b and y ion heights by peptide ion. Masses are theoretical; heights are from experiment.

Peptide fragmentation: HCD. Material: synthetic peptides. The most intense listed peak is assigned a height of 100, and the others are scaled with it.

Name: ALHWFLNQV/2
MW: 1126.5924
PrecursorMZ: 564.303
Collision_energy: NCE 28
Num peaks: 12
118.086 18 y1
246.145 28 y2
322.187 44 b3
360.188 12 y3
384.713 7 b6^2
441.735 27 b7^2
505.764 19 b8^2
508.267 46 b4
655.335 91 b5
768.419 100 b6
882.462 57 b7
1010.521 31 b8

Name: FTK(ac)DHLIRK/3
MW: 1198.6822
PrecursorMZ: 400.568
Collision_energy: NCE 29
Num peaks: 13
147.113 37 y1
249.123 10 b2
303.214 24 y2
333.724 67 y5^2
336.161 5 b5^2
391.238 38 y6^2
416.298 52 y3
476.290 84 y7^2
526.814 76 y8^2
529.382 65 y4
666.441 75 y5
671.315 5 b5
781.468 100 y6

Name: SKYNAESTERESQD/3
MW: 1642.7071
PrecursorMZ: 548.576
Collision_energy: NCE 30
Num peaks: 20
134.045 100 y1
216.134 51 b2
262.103 18 y2
282.642 12 b5^2
347.164 33 b6^2
379.198 16 b3
382.164 13 y6^2
493.241 22 b4
564.278 70 b5
583.775 15 b10^2
634.279 40 y5
648.297 42 b11^2
691.813 70 b12^2
693.320 37 b6
755.842 40 b13^2
763.322 45 y6
780.352 15 b7
864.369 37 y7
951.401 66 y8
1080.444 12 y9

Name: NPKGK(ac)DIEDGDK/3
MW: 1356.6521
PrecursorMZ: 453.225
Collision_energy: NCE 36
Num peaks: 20
147.113 100 y1
212.103 5 b2
262.140 24 y2
319.161 98 y3
340.198 6 b3
341.680 6 b6^2
397.219 17 b4
398.222 2 b7^2
434.188 82 y4
563.231 87 y5
567.325 9 b5
573.786 15 y10^2
606.281 15 b11^2
622.312 16 y11^2
676.315 24 y6
682.352 30 b6
791.342 14 y7
795.436 3 b7
1018.469 22 y9
1146.564 2 y10

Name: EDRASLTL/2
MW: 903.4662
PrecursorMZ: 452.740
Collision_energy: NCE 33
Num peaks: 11
132.102 74 y1
233.150 54 y2
280.127 2 b5^2
387.193 5 b7^2
401.178 10 b3
472.215 5 b4
559.247 55 b5
660.404 2 y6
672.331 100 b6
773.379 47 b7
775.431 2 y7

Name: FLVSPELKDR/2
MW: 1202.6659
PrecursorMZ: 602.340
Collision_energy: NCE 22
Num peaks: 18
175.119 18 y1
261.160 100 b2
290.146 2 y2
360.228 30 b3
379.214 14 y6^2
418.241 3 y3
422.730 44 y7^2
447.260 24 b4
472.264 98 y8^2
528.806 24 y9^2
531.325 4 y4
660.367 3 y5
673.356 4 b6
757.420 84 y6
786.440 3 b7
844.452 95 y7
943.521 80 y8
1029.562 12 b9

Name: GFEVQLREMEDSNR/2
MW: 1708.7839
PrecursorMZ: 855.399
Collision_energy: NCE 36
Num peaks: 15
175.119 53 y1
205.097 47 b2
289.162 3 y2
334.140 43 b3
376.194 100 y3
433.208 13 b4
491.221 17 y4
575.269 3 y9^2
688.833 27 y11^2
751.304 17 y6
830.452 7 b7
880.346 23 y7
1219.578 13 b10
1334.604 57 b11
1535.679 3 b13

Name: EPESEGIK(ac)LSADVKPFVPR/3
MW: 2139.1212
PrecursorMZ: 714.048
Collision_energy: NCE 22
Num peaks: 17
272.172 1 y2
372.232 2 y6^2
421.766 3 y7^2
479.279 2 y8^2
514.798 4 y9^2
558.314 19 y10^2
614.856 20 y11^2
615.361 12 y5
699.909 47 y12^2
743.456 1 y6
756.451 10 y13^2
784.962 100 y14^2
842.525 1 y7
849.483 18 y15^2
892.999 16 y16^2
957.520 8 y17^2
1115.621 1 y10

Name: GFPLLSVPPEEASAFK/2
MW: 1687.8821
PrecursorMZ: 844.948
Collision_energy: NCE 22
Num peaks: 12
294.181 1 y2
302.150 3 b3
415.234 6 b4
528.318 17 b5
615.350 9 b6
714.419 21 b7
742.903 25 y14^2
878.425 1 y8
975.478 100 y9
1074.547 13 y10
1161.579 23 y11
1274.663 6 y12

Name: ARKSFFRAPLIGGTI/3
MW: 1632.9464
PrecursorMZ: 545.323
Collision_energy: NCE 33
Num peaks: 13
132.102 59 y1
228.146 3 b2
233.150 21 y2
290.171 1 y3
447.259 5 b7^2
460.277 1 y5
482.777 4 b8^2
531.304 3 b9^2
587.846 56 b10^2
644.388 59 b11^2
672.899 49 b12^2
701.409 100 b13^2
751.933 37 b14^2

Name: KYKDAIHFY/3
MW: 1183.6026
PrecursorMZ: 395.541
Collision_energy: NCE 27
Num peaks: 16
182.081 100 y1
268.147 7 b4^2
292.166 26 b2
329.150 55 y2
428.737 56 b7^2
447.229 26 y7^2
466.208 52 y3
502.272 13 b8^2
528.761 42 y8^2
535.287 2 b4
579.293 16 y4
650.330 20 y5
719.409 11 b6
765.357 43 y6
856.468 9 b7
893.452 29 y7

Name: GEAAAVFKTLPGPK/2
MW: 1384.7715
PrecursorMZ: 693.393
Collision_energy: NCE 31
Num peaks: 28
147.113 1 y1
187.071 28 b2
244.166 12 y2
258.108 52 b3
301.187 7 y3
329.146 28 b4
398.240 70 y4
400.183 30 b5
444.271 7 y8^2
493.805 11 y9^2
499.251 14 b6
511.324 11 y5
529.324 24 y10^2
564.842 25 y11^2
600.361 39 y12^2
612.372 24 y6
646.320 4 b7
664.882 4 y13^2
740.466 35 y7
774.414 1 b8
875.462 5 b9
887.535 100 y8
986.603 52 y9
988.546 7 b10
1057.641 42 y10
1128.678 14 y11
1142.620 3 b12
1199.715 6 y12

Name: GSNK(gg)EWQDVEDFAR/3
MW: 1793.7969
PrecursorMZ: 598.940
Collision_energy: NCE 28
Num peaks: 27
145.061 5 b2
175.119 7 y1
246.156 5 y2
259.104 2 b3
368.685 2 y6^2
393.224 20 y3
408.685 6 b6^2
472.715 3 b7^2
490.228 3 y8^2
501.242 12 b4
508.251 38 y4
530.228 8 b8^2
579.762 1 b9^2
583.267 2 y9^2
630.284 22 b5
637.294 100 y5
736.362 31 y6
768.857 7 y11^2
816.363 15 b6
825.879 4 y12^2
851.389 78 y7
944.422 6 b7
979.448 11 y8
1059.449 13 b8
1158.517 1 b9
1165.527 5 y9
1294.570 2 y10

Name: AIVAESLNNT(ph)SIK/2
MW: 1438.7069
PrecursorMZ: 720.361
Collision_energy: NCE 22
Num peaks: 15
147.113 13 y1
185.128 47 b2
284.197 65 b3
355.234 32 b4
484.277 24 b5
571.309 16 b6
578.766 18 y10^2
628.300 100 y11^2
642.286 10 y5
756.329 42 y6
869.413 27 y7
956.445 76 y8
1085.487 57 y9
1156.525 85 y10
1255.593 41 y11